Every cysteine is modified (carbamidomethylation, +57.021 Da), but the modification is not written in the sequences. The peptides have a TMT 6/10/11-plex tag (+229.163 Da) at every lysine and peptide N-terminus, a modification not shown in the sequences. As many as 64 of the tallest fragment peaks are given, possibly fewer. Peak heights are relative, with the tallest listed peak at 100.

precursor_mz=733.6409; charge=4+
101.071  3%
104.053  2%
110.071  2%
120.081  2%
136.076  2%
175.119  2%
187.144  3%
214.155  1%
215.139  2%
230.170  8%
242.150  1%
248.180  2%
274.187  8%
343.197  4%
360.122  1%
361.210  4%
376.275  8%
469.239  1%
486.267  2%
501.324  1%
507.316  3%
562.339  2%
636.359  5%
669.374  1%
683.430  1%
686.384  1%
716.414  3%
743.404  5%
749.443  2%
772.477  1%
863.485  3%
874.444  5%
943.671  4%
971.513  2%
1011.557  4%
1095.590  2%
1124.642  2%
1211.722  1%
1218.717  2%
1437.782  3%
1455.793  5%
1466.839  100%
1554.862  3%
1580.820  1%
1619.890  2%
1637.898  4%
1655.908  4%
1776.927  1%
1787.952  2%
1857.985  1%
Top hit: MPPPTTKEDVTMATVMGSLPDVR (99%)
Monoisotopic mass: 2930.5321 Da
Bonds covered: 12 of 22
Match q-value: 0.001
Stretches of unproven order: P2-K7, E8-D9, M12-A13, T14-V15, S18-L19, P20-D21
Assigned peaks: {"y1 +R": 175.119, "y2 +V": 274.187, "y4 +PD": 486.267, "y6 +SL": 686.384, "y7 +G": 743.404, "y8 +M": 874.444, "b1 +M": 361.210, "b7": 1211.722, "b9 +ED": 1455.793, "b10 +V": 1554.862, "b11 +T": 1655.908, "b13 +MA": 1857.985, "y4-NH3": 469.239, "b9-H2O": 1437.782, "b11-H2O": 1637.898, "b14-NH3++": 971.513, "M immonium": 104.053, "whole tag": 230.170}

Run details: Sample organism: Homo sapiens. Sample conditions: material: esophageal biopsy; multiplexed: Barrett's esophagus, paired adjacent normal and non-Barrett's control biopsies. Protease for the digest: trypsin. Acquisition was done on Q Exactive HF-X. The software merged each recognised isotope cluster into one peak at charge 1.